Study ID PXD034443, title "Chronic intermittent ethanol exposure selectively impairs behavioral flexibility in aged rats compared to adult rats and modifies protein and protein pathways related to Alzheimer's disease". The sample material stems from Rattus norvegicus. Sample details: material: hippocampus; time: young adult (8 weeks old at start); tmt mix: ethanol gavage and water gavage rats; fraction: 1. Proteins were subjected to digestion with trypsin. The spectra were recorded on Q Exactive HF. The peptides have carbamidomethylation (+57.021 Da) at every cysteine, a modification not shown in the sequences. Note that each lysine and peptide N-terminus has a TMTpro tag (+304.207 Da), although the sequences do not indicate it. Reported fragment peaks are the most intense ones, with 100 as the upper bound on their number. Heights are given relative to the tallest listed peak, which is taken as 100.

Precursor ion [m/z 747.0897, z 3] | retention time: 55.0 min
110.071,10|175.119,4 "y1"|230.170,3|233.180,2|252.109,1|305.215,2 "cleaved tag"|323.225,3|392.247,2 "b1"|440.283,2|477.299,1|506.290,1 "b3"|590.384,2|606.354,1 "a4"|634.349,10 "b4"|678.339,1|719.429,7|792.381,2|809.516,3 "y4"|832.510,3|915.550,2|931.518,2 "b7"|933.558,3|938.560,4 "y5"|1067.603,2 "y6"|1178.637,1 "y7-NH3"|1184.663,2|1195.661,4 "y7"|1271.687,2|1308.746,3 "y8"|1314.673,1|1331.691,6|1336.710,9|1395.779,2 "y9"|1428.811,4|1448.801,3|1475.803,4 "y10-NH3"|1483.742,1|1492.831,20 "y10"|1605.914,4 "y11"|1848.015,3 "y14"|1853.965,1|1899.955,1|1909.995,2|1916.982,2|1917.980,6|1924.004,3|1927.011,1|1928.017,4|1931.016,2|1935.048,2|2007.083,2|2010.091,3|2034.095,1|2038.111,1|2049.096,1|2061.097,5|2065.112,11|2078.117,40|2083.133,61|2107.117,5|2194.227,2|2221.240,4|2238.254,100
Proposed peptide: SGGQLPSLQEETTKR
Estimated confidence: secure
Modified residues: only the fixed ones
Molecular formula: C83[13C]14H165N23[15N]4O32
Calculated mass: 2238.2465 Da
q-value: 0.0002